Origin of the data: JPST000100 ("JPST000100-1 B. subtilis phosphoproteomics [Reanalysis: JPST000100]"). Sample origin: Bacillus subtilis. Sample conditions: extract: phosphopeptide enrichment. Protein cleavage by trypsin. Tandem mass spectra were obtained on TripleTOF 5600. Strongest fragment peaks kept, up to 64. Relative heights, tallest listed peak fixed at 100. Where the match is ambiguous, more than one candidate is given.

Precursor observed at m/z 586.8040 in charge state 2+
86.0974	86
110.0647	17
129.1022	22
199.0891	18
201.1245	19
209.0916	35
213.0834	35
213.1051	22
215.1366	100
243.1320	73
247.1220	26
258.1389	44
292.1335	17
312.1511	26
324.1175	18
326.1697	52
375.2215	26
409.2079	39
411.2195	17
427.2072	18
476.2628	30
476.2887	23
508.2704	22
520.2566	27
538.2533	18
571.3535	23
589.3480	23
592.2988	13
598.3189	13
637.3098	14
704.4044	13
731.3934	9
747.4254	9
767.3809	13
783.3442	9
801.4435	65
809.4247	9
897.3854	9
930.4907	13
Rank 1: LEEPDLTVEK
Conf.: near certain, 99%
Competing matches: none close
PTMs: none
Formula: C51H85N11O20
Error: -3.2 ppm
Matched intensity: 56%
Backbone bonds with an ion: 5 of 9
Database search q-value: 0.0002
From protein: Phosphoenolpyruvate-protein phosphotransferase (ptsI, P08838)
Protein's organism: Bacillus subtilis
Precursor neutral mass: 1171.593 Da
Order not shown by the fragments: L1-E2, P4-D5, V8-K10
Interpreted peaks: [(375.2215, "y3"), (476.2628, "y4"), (589.3480, "y5"), (801.4435, "y7"), (930.4907, "y8"), (243.1320, "b2"), (129.1022, "y1-H2O"), (258.1389, "y2-H2O"), (571.3535, "y5-H2O"), (215.1366, "a2"), (213.0834, "internal PD"), (326.1697, "internal PDL"), (86.0974, "imm. L/I")]